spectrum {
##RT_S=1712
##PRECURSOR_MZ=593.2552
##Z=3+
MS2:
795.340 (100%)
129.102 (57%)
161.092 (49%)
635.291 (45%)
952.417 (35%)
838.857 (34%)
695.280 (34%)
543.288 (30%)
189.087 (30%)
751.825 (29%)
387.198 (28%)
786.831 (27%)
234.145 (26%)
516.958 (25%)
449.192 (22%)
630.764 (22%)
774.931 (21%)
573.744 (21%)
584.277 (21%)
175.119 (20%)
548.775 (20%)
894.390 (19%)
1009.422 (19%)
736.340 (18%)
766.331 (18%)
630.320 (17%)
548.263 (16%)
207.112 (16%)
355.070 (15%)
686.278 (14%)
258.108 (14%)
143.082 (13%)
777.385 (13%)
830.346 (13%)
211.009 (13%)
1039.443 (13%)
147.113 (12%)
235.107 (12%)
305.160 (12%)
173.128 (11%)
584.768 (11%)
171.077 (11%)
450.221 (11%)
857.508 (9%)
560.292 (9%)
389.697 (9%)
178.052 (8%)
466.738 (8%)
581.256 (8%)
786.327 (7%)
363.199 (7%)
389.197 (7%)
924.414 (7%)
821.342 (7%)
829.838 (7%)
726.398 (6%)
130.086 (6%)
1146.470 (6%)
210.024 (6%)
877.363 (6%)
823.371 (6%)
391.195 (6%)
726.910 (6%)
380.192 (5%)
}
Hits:
1. TSSLENHDQMSVNC[Carbamidomethyl]R (fairly confident, 90%)
Modified residues: carbamidomethylation on C14
Elemental formula: C68H112N24O28S2
Precursor error: -4.6 ppm
Share of listed intensity explained: 51%
Bond coverage: 13 of 14
Taxon: Homo sapiens
Neutral mass: 1776.744 Da
Marked peaks:
795.340	y13^2
161.092	a2
635.291	y5
838.857	y14^2
695.280	y11^2
189.087	b2
751.825	y12^2
786.831	y13-NH3^2
449.192	y3
630.764	y10^2
573.744	y9^2
175.119	y1
894.390	y7
1009.422	y8
766.331	y6
548.263	y4
686.278	y11-H2O^2
258.108	b3-H2O
830.346	y14-NH3^2
171.077	b2-H2O
786.327	y13-H2O^2
389.197	b4
1146.470	y9
877.363	y7-NH3
Probably mixed in: RFPGYDSESK, 2+, precursor 593.28. Ions: y1 147.113, y2 234.145, y4 450.221, b6 736.340, b7 823.371, b8 952.417, b9 1039.443

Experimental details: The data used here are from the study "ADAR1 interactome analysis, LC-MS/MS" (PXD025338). The biological source of the sample is Homo sapiens. Sample conditions: strain: HEK-293T; material: cells. Enzyme: trypsin. The measurements used Q Exactive as the mass spectrometer and HCD for fragmentation.